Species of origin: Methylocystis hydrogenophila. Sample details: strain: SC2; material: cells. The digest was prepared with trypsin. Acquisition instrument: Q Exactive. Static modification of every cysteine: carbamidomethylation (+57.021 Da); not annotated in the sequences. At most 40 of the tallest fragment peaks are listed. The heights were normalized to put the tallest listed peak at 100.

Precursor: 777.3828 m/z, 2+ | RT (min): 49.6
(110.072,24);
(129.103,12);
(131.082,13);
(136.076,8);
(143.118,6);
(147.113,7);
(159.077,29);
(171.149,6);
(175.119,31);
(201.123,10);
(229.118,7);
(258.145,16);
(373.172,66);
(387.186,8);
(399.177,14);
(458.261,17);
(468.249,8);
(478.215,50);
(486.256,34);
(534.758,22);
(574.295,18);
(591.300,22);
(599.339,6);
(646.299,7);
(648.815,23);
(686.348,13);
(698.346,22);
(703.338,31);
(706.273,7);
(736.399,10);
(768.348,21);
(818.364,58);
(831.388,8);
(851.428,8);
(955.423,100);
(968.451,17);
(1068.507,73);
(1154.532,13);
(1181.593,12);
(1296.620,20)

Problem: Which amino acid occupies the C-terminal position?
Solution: R (arginine).

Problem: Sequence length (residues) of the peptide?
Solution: It contains 14 residues.

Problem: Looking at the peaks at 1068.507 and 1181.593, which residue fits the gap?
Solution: Spacing 113.086 -> leucine or isoleucine (L/I), residue mass 113.084.

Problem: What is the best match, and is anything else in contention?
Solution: SAVDILHDEGNVER (prob. 0.99)

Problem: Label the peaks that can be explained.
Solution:
110.072: imm. H
131.082: a2
159.077: b2
175.119: y1
201.123: int. DI-28
229.118: int. DI
258.145: b3
373.172: b4
458.261: a5
468.249: b5-18
478.215: y8^2
486.256: b5
534.758: y9^2
574.295: y5
591.300: y10^2
599.339: b6
648.815: y11^2
698.346: y12^2
703.338: y6
736.399: b7
818.364: y7
851.428: b8
955.423: y8
1068.507: y9
1181.593: y10
1296.620: y11
Apparently also in the isolation window: NFHWHMSGPHFR (2+), giving b3 399.177, y7 831.388, y8 968.451, y9 1154.532